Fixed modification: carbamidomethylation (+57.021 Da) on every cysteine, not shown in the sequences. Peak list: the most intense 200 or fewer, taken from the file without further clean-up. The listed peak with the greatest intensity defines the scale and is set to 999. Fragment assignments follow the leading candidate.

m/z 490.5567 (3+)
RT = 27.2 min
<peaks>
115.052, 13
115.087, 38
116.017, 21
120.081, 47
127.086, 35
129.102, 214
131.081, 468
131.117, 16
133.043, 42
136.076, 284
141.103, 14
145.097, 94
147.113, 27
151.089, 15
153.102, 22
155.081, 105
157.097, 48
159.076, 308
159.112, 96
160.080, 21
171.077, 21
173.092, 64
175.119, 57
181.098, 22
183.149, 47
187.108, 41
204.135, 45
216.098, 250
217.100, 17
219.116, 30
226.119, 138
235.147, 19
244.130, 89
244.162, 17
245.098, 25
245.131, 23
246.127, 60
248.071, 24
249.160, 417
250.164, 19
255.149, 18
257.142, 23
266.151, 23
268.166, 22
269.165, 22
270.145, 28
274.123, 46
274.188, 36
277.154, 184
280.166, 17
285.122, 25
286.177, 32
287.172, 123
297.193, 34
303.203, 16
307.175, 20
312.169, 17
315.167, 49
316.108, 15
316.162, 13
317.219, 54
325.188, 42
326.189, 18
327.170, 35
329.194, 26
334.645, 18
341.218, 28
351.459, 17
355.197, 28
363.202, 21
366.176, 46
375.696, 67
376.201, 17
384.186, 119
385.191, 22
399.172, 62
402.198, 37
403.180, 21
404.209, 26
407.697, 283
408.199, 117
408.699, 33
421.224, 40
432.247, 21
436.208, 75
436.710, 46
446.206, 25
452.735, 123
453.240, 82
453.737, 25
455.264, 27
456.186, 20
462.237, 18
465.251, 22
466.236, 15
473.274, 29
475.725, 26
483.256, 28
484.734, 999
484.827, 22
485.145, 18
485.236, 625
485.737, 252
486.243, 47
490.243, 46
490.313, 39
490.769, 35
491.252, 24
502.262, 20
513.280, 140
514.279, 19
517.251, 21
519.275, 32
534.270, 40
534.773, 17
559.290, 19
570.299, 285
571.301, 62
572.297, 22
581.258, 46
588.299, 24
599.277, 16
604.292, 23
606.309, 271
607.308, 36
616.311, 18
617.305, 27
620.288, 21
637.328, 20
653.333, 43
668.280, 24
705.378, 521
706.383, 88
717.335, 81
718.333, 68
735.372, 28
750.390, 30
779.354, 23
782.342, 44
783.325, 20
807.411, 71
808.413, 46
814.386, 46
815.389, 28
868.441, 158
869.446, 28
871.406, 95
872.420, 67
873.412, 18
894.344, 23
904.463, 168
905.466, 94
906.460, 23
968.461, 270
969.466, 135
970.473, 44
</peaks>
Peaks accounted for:
  175.119 y1
  274.188 y2
  421.224 y3
  581.258 y4
  668.280 y5
  334.645 y5^2+
  456.186 y7^2+
  173.092 b2
  286.177 b3
  446.206 b4
  559.290 b5
  604.292 y5-CH4SO
  718.333 y6-CH4SO
  894.344 y7-NH3
  155.081 b2-H2O
  268.166 b3-H2O
  871.406 b8-H2O
  145.097 a2
  133.043 imm(C(cam))
Proposed peptide: TAICIENSCM(+15.99)VR (0.90)
Matched intensity: 7%
Another precursor seems to contribute: LYVSSDLGK (2+, m/z 491.27): y1 147.113, y2 204.135, b2 277.154, y3 317.219, y4 432.247, y5 519.275, y6 606.309, y7 705.378, y8 868.441

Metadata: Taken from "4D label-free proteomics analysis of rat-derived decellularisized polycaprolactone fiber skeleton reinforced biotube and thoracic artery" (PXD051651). The sample comes from Rattus norvegicus. The study profiles the proteins in two decellularized rat-derived scaffolds to judge their capacity to induce vascular regeneration as vascular grafts. It compares a decellularized polycaprolactone fiber skeleton reinforced biotube with decellularized thoracic artery using label-free proteomics. Conditions of this sample: material: decellularized polycaprolactone fiber reinforced biotube. Cleaved with trypsin. The instrument was Orbitrap Fusion, and the fragmentation method was HCD.